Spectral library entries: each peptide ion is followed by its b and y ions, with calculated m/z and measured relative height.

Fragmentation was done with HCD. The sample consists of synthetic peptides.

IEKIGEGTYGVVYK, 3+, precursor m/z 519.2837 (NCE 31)
147.113 549 y1
243.134 270 b2
310.176 559 y2
364.703 140 y6^2
371.229 260 b3
409.245 310 y3
496.258 60 b9^2
508.313 110 y4
565.334 999 y5
657.359 769 y12^2
670.377 140 b6
721.880 909 y13^2
727.398 120 b7
728.398 739 y6
828.446 120 b8
829.445 140 y7
886.467 300 y8
1072.531 350 y10
1185.615 230 y11

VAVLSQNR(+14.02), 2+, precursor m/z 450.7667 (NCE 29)
171.113 699 b2
189.135 40 y1
270.181 280 b3
303.178 40 y2
316.180 50 y5^2
365.714 30 y6^2
383.265 10 b4
431.236 110 y3
518.268 969 y4
631.352 999 y5
712.399 10 b7
730.421 659 y6
801.458 270 y7

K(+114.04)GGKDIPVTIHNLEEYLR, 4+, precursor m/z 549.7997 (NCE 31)
175.119 60 y1
288.203 20 y2
300.167 20 b2
300.659 80 b5^2
357.201 110 b6^2
405.727 50 b7^2
420.907 20 b11^3
451.266 90 y3
455.261 20 b8^2
458.921 30 b12^3
485.283 50 b4
495.268 529 y12^3
505.785 20 b9^2
537.272 310 y8^2
580.309 130 y4
593.814 70 y9^2
600.310 230 b5
630.857 30 b11^2
644.338 420 y10^2
652.018 50 y17^3
687.878 40 b12^2
693.872 310 y11^2
709.352 220 y5
713.394 280 b6
742.399 999 y12^2
744.420 10 b13^2
798.941 20 y13^2
822.436 120 y6
856.454 10 y14^2
873.463 10 b15^2
936.479 190 y7
1073.537 160 y8
1186.621 20 y9
1287.669 30 y10

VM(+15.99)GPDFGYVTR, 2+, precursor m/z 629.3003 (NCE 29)
175.119 30 y1
247.111 180 b2
276.167 40 y2
304.133 60 b3
375.235 50 y3
477.738 100 y8^2
506.248 70 y9^2
538.298 40 y4
579.766 130 y10^2
595.320 190 y5
742.388 200 y6
857.415 50 y7
954.468 180 y8
1011.489 999 y9
1158.525 20 y10

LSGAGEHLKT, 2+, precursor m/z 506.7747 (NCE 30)
120.066 180 y1
201.123 669 b2
248.160 210 y2
258.145 100 b3
329.182 50 b4
342.687 30 y6^2
361.245 80 y3
378.206 70 y7^2
406.717 330 y8^2
447.246 150 b9^2
450.233 679 y9^2
498.303 140 y4
627.346 40 y5
652.305 290 b7
684.367 310 y6
755.405 130 y7
765.389 100 b8
812.426 969 y8
893.484 40 b9
899.458 999 y9

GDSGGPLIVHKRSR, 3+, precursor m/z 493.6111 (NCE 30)
173.056 190 b2
260.088 50 b3
317.109 20 b4
342.207 30 y5^2
374.131 30 b5
391.741 130 y6^2
448.283 210 y7^2
504.825 140 y8^2
553.351 789 y9^2
581.862 599 y10^2
610.373 889 y11^2
653.889 999 y12^2

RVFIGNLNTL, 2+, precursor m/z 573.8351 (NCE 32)
132.102 110 y1
233.150 330 y2
256.177 50 b2
287.179 20 b5^2
344.200 40 b6^2
347.193 20 y3
400.742 50 b7^2
403.245 170 b3
508.288 120 b9^2
516.329 390 b4
573.351 260 b5
687.394 999 b6
800.478 549 b7
914.521 659 b8
1015.568 60 b9

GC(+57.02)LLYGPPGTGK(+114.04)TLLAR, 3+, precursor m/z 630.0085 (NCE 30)
175.119 40 y1
218.059 330 b2
246.156 30 y2
331.143 280 b3
359.240 20 y3
444.228 50 b4
472.324 20 y4
564.330 130 y10^2
573.372 50 y5
607.291 10 b5
612.857 999 y11^2
641.367 380 y12^2
664.312 10 b6
722.899 220 y13^2
779.441 70 y14^2
815.510 10 y6
835.983 30 y15^2
872.531 60 y7
973.579 20 y8
1030.600 60 y9
1127.653 220 y10
1224.706 30 y11
1281.727 20 y12